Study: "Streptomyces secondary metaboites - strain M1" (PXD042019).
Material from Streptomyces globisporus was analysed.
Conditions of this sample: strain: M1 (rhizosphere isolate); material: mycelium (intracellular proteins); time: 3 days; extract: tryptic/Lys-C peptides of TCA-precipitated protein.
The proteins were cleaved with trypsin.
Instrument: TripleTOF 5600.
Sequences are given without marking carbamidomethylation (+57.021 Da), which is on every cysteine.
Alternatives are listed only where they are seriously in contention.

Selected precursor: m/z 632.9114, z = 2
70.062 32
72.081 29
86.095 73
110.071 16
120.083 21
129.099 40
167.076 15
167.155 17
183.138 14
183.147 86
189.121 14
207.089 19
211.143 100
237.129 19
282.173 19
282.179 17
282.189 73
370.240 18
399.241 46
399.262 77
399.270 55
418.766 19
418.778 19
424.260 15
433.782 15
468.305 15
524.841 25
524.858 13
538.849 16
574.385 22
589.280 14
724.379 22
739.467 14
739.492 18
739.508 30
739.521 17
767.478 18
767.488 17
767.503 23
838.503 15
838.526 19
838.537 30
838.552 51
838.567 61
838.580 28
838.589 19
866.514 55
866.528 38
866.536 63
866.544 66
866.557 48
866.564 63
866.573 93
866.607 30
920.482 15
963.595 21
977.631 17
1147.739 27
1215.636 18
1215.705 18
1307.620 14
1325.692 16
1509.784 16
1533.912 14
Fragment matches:
72.081,Imm-V
86.095,Imm-L/I
189.121,y2
399.262,y4
424.260,b4-NH3
433.782,b8²⁺
538.849,b10²⁺
739.492,a7
767.488,b7
838.567,a8
866.557,b8
963.595,b9
1147.739,b11
Putative peptide: GRKVVNIVPLAV
Estimated confidence: 90%
PTMs: none
Formula: C58H105N17O14
Calculated monoisotopic mass: 1263.8027 Da
Error: +4.4 ppm
Matched intensity: 22%
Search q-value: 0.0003
Taxon: Streptomyces globisporus
Measured neutral mass: 1263.808 Da